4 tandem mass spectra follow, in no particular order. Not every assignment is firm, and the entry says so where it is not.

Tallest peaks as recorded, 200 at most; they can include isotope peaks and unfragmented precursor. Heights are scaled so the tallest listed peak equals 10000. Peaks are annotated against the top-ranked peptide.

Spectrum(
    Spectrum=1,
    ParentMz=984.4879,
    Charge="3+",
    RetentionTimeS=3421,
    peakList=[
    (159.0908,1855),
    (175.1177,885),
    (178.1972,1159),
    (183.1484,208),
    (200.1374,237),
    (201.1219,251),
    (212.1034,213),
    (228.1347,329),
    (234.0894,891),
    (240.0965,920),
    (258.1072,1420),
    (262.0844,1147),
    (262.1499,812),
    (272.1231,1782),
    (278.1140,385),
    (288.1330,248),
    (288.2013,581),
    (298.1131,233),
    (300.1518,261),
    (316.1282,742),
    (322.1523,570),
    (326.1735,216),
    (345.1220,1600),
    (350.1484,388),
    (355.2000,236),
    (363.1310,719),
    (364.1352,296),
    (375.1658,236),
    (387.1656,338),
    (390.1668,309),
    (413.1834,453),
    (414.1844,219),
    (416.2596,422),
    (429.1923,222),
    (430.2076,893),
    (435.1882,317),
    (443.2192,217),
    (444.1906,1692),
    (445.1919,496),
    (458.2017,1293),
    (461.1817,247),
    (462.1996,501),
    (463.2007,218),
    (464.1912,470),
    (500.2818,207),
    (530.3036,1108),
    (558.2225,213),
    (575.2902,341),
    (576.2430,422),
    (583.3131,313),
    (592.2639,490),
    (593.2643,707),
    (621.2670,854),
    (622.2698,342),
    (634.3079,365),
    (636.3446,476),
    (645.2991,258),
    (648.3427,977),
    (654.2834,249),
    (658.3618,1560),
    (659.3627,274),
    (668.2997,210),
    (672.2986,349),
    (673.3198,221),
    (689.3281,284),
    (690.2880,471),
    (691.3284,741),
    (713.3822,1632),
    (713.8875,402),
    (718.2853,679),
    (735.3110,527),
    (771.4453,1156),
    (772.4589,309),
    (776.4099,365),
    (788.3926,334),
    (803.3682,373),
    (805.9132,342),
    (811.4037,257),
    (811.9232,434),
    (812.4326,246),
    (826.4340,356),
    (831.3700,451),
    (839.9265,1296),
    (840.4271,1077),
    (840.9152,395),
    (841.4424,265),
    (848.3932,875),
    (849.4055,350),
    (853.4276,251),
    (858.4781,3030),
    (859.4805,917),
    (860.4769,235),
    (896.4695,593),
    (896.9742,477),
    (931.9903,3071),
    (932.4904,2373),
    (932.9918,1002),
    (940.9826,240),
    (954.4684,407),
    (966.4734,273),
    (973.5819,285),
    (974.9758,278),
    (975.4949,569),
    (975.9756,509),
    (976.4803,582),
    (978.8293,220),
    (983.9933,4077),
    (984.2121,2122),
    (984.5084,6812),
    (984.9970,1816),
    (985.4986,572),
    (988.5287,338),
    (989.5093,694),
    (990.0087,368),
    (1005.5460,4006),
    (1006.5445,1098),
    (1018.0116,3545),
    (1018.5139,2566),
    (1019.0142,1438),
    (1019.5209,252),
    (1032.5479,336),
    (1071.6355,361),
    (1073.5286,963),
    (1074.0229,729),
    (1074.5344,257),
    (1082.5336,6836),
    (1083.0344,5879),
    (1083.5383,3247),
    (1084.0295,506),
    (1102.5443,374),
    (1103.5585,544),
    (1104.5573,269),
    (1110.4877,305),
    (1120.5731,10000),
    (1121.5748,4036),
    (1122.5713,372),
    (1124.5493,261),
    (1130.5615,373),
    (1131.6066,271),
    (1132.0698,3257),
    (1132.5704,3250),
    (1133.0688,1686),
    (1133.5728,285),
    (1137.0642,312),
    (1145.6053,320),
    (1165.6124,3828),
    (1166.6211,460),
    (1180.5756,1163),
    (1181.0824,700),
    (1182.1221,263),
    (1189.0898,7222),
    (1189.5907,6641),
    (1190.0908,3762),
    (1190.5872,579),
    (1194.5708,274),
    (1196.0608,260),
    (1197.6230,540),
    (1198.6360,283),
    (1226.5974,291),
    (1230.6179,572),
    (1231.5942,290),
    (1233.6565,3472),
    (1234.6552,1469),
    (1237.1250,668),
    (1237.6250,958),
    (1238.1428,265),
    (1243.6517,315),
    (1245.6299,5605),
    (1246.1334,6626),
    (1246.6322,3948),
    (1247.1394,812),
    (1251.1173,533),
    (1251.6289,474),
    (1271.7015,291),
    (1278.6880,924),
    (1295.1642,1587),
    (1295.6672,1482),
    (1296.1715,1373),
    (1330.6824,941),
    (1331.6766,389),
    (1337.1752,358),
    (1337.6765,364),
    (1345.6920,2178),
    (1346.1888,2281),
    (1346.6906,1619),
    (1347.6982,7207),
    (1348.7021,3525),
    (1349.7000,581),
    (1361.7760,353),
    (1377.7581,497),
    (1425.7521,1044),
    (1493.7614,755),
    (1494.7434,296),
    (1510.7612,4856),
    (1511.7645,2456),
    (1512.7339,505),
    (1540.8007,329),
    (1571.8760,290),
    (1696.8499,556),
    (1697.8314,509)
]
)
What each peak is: 175.1177 = y1; 262.1499 = y2; 648.3427 = y5; 634.3079 = y10++; 1493.7614 = y12; 811.4037 = y14++; 839.9265 = y15++; 896.4695 = y16++; 931.9903 = y17++; 989.5093 = y18++; 1018.0116 = y19++; 1082.5336 = y20++; 1132.0698 = y21++; 1189.0898 = y22++; 1245.6299 = y23++; 1295.1642 = y24++; 1345.6920 = y25++; 262.0844 = b2; 363.1310 = b3; 462.1996 = b4; 575.2902 = b5; 689.3281 = b6; 788.3926 = b7; 1230.6179 = b23++; 1073.5286 = y20-H2O++; 1180.5756 = y22-NH3++; 1237.1250 = y23-NH3++; 1337.1752 = y25-NH3++; 345.1220 = b3-H2O; 444.1906 = b4-H2O; 672.2986 = b6-NH3; 234.0894 = a2; 375.1658 = C[Propionamide]TV internal; 364.1352 = b3 M+1; 445.1919 = b4-H2O M+1; 463.2007 = b4 M+1; 840.4271 = y15++ M+1; 896.9742 = y16++ M+1; 932.4904 = y17++ M+1; 932.9918 = y17++ M+2; 990.0087 = y18++ M+1; 1018.5139 = y19++ M+1; 1019.0142 = y19++ M+2; 1019.5209 = y19++ M+3; 1074.0229 = y20-H2O++ M+1; 1083.0344 = y20++ M+1; 1083.5383 = y20++ M+2; 1132.5704 = y21++ M+1; 1133.0688 = y21++ M+2; 1133.5728 = y21++ M+3; 1181.0824 = y22-NH3++ M+1; 1189.5907 = y22++ M+1; 1190.0908 = y22++ M+2; 1190.5872 = y22++ M+3; 1237.6250 = y23-NH3++ M+1; 1246.1334 = y23++ M+1; 1246.6322 = y23++ M+2; 1247.1394 = y23++ M+3; 1295.6672 = y24++ M+1; 1296.1715 = y24++ M+2; 1337.6765 = y25-NH3++ M+1; 1346.1888 = y25++ M+1; 1346.6906 = y25++ M+2
ID: SC[Propionamide]TVLNVEGDALGAGLLQNYVDRTESR
Conf.: 0.75

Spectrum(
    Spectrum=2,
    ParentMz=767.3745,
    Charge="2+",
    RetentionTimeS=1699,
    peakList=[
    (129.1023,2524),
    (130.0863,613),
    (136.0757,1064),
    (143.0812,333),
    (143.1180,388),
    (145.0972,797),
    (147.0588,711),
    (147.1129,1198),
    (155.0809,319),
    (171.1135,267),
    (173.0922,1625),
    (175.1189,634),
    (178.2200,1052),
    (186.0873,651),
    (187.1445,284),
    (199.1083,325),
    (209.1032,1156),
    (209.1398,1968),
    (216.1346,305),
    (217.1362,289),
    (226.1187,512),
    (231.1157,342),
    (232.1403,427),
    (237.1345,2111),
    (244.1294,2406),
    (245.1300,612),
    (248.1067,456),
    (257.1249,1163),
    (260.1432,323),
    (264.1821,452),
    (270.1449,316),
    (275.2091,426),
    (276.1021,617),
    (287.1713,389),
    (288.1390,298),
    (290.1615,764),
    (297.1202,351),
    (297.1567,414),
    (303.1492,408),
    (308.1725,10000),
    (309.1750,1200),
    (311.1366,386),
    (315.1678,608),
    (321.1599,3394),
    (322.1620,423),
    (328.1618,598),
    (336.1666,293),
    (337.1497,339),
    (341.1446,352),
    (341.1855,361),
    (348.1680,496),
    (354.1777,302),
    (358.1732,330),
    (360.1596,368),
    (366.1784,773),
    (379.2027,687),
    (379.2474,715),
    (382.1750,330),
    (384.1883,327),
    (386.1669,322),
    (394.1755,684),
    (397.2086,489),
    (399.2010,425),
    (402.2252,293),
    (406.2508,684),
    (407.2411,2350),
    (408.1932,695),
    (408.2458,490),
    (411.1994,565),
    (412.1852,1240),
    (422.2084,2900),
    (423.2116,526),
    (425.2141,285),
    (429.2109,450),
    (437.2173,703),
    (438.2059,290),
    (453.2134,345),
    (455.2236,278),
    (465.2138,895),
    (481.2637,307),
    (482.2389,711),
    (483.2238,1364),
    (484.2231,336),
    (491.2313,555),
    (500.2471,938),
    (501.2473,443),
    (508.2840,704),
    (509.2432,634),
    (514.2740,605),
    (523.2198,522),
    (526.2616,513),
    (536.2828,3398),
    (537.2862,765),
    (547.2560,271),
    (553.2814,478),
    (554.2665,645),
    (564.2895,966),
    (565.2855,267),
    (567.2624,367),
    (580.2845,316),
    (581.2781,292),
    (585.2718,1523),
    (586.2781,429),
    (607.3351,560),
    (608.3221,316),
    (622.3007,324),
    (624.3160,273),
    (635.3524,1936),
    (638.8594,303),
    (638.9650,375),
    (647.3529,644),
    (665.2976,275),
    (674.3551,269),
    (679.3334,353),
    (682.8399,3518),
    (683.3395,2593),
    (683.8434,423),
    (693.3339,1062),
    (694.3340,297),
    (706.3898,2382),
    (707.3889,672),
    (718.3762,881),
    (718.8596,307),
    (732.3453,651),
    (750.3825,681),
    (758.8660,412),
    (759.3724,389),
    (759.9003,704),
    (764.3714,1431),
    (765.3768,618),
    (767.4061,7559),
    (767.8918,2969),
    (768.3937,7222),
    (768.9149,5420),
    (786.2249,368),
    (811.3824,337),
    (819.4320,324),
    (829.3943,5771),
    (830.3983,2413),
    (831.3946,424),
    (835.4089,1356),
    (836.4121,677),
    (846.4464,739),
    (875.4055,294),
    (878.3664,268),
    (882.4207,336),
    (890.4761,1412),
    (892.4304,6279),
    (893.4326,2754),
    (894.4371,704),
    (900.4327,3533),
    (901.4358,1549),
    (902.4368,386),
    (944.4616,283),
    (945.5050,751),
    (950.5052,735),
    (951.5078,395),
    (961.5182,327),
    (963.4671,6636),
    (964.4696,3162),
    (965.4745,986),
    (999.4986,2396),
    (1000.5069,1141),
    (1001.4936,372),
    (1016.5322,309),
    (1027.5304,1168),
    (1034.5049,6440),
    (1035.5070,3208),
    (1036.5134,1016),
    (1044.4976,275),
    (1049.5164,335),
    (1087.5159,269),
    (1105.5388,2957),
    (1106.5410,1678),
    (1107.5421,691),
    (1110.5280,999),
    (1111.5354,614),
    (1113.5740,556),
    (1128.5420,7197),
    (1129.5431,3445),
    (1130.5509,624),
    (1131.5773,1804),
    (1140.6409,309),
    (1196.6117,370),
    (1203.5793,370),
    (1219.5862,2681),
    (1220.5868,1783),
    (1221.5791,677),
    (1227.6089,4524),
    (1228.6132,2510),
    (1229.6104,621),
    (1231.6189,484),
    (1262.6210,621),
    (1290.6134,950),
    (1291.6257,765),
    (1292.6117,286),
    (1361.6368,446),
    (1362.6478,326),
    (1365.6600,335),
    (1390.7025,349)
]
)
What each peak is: none
ID: no confident match

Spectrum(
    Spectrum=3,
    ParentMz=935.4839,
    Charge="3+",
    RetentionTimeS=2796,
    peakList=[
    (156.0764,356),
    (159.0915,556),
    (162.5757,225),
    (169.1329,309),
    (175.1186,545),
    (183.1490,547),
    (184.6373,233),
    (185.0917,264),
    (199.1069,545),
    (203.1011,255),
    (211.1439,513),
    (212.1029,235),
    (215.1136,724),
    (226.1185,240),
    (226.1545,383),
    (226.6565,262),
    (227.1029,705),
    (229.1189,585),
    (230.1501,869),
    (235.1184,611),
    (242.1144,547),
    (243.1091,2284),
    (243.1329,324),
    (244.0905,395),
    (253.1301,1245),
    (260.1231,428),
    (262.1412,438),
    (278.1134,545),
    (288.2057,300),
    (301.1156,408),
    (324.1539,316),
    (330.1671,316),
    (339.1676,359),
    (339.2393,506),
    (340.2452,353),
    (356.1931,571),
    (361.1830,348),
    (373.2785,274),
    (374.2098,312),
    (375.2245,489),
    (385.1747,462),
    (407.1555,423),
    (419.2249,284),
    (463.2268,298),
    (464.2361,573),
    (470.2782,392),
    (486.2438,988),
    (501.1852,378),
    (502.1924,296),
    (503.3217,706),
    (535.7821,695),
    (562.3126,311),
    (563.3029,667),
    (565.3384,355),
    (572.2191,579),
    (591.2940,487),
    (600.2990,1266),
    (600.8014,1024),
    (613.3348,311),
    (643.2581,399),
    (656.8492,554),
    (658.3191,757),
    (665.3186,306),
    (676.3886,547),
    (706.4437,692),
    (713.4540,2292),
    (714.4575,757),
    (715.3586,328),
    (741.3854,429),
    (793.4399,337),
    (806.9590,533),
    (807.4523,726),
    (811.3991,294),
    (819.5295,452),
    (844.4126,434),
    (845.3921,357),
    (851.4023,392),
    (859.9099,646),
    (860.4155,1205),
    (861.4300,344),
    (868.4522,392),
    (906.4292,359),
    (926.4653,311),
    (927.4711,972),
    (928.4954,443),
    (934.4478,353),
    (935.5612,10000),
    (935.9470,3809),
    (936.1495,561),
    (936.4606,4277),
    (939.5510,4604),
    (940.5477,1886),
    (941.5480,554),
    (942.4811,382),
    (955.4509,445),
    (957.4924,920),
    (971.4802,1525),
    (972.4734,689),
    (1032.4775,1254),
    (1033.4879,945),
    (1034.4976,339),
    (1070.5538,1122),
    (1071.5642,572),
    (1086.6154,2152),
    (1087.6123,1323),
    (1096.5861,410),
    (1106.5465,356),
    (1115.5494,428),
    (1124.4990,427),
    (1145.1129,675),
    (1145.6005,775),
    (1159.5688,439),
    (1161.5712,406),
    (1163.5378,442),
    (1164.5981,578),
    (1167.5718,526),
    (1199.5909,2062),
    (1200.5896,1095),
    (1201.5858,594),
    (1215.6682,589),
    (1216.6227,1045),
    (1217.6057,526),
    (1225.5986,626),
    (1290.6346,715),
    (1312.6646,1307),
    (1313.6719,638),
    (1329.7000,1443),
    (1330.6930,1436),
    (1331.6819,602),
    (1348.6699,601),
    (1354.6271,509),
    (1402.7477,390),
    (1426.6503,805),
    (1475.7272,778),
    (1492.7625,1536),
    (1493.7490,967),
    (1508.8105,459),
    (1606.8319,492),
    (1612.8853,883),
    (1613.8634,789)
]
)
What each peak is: 262.1412 = y2; 375.2245 = y3; 503.3217 = y4; 713.4540 = y6; 939.5510 = y8; 470.2782 = y8++; 1086.6154 = y9; 1215.6682 = y10; 1329.7000 = y11; 1492.7625 = y12; 243.1091 = b2; 356.1931 = b3; 741.3854 = b6; 971.4802 = b8; 486.2438 = b8++; 1070.5538 = b9; 535.7821 = b9++; 1199.5909 = b10; 600.2990 = b10++; 1312.6646 = b11; 656.8492 = b11++; 1475.7272 = b12; 859.9099 = b14++; 1216.6227 = y20-NH3++; 339.1676 = b3-NH3; 591.2940 = b10-H2O++; 851.4023 = b14-NH3++; 215.1136 = a2; 183.1490 = PI-CO internal; 199.1069 = PE-CO internal; 211.1439 = PI internal; 227.1029 = PE internal; 229.1189 = EV internal; 243.1329 = EL internal; 244.0905 = NE internal; 278.1134 = YN internal; 324.1539 = PEP internal; 330.1671 = TEV internal; 339.2393 = PIK internal; 407.1555 = YNE internal; 565.3384 = PEPIK internal; 600.8014 = b10++ M+1; 714.4575 = y6 M+1; 860.4155 = b14++ M+1; 940.5477 = y8 M+1; 941.5480 = y8 M+2; 1071.5642 = b9 M+1; 1087.6123 = y9 M+1; 1200.5896 = b10 M+1; 1201.5858 = b10 M+2; 1313.6719 = b11 M+1; 1330.6930 = y11 M+1
ID: [Carbamidomethyl]-NALKQETEVELYNEFPEPIKLDK
Conf.: 0.45

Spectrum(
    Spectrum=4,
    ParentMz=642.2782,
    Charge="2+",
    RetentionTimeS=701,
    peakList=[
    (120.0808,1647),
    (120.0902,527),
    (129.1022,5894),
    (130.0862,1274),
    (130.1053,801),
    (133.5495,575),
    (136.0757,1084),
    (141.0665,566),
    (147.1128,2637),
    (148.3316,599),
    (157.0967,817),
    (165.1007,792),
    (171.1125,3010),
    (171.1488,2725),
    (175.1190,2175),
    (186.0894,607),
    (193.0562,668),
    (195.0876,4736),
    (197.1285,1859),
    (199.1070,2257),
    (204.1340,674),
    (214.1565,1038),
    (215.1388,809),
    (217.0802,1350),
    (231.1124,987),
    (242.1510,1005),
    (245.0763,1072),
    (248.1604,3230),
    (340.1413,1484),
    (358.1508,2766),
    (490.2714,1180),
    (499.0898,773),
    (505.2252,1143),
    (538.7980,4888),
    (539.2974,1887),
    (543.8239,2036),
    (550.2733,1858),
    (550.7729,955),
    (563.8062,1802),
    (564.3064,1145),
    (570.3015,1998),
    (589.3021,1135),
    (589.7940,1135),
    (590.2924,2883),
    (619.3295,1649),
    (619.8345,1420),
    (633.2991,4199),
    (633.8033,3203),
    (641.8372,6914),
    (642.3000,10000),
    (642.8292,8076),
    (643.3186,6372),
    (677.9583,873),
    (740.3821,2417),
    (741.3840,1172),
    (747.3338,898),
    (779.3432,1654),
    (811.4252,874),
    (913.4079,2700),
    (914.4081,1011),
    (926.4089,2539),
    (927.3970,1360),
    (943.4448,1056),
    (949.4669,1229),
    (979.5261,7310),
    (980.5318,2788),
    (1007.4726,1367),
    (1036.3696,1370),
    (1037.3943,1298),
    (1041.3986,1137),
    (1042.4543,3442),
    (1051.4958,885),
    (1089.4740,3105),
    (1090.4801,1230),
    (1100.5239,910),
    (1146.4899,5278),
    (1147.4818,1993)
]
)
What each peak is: none
ID: unidentified

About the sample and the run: The sample is from Homo sapiens. HEK-293T cells transfected with Flag-CDK4 or Flag empty vector for 48 h, NP-40 lysis, Flag M2-agarose immunoprecipitation, SDS-PAGE, in-gel digestion; Orbitrap Fusion Lumos LC-MS/MS. The sample: strain: HEK-293T; material: cells; genotype: Flag empty vector; treatment: anti-Flag immunoprecipitation; time: 48 h after transfection; extract: Flag M2-agarose pull-down, SDS-PAGE. Proteolysis: trypsin. Run on Orbitrap Fusion Lumos, fragmented with HCD.